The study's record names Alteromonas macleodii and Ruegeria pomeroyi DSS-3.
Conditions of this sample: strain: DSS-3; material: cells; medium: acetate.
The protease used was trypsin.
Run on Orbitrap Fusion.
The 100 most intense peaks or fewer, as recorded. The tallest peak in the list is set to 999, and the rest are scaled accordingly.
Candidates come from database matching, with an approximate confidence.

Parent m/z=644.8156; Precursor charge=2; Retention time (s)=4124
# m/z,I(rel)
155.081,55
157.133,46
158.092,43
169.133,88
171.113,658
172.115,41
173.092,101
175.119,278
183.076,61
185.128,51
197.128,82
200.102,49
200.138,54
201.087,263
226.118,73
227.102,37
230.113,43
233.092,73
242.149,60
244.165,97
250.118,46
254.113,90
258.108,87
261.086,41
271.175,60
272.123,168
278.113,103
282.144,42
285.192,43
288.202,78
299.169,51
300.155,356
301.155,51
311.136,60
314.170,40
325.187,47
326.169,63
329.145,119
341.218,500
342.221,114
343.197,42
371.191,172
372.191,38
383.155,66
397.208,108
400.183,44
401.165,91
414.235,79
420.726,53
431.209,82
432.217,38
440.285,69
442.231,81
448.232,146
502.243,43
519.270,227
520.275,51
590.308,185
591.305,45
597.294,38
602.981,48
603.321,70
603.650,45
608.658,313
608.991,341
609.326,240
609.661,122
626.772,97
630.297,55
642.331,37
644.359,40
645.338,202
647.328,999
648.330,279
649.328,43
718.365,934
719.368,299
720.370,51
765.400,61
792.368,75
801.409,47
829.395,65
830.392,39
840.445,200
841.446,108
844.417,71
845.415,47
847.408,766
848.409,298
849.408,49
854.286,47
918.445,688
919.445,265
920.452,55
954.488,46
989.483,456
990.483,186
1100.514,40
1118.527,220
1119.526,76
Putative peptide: GIEAAEAGAAC[Carbamidomethyl]LR
Probability: 99%
PTMs: carbamidomethylation on C11
Formula: C52H89N17O19S
Mass error: -5.8 ppm
Bonds covered: 11 of 12
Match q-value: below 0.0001
Protein's organism: Ruegeria pomeroyi
Precursor neutral mass: 1287.617 Da
Annotation: 175.12 y1 | 288.20 y2 | 448.23 y3 | 519.27 y4 | 590.31 y5 | 647.33 y6 | 718.37 y7 | 847.41 y8 | 918.45 y9 | 989.48 y10 | 1118.53 y11 | 171.11 b2 | 300.16 b3 | 371.19 b4 | 442.23 b5 | 158.09 y1-17 | 271.18 y2-17 | 431.21 y3-17 | 502.24 y4-17 | 630.30 y6-17 | 829.40 y8-18 | 1100.51 y11-18 | 282.14 b3-18 | 343.20 a4 | 414.24 a5 | 173.09 internal-EA-28 | 183.08 internal-EA-18 | 200.10 internal-AGA | 201.09 internal-EA | 254.11 internal-EAA-18 | 258.11 internal-EAG | 272.12 internal-EAA | 314.17 internal-IEA | 329.15 internal-AEAG | 401.17 internal-EAAE | 172.12 b2 isotope | 301.16 b3 isotope | 432.22 y3-17 isotope | 520.28 y4 isotope | 648.33 y6 isotope | 649.33 y6 2nd isotope | 719.37 y7 isotope | 720.37 y7 2nd isotope | 830.39 y8-18 isotope | 848.41 y8 isotope | 849.41 y8 2nd isotope | 919.45 y9 isotope | 920.45 y9 2nd isotope | 990.48 y10 isotope | 1119.53 y11 isotope
Likely interfering peptide: AVYNPTSDVPPK (2+), giving 244.17 y2 | 341.22 y3 | 440.29 y4 | 840.45 y8 | 954.49 y9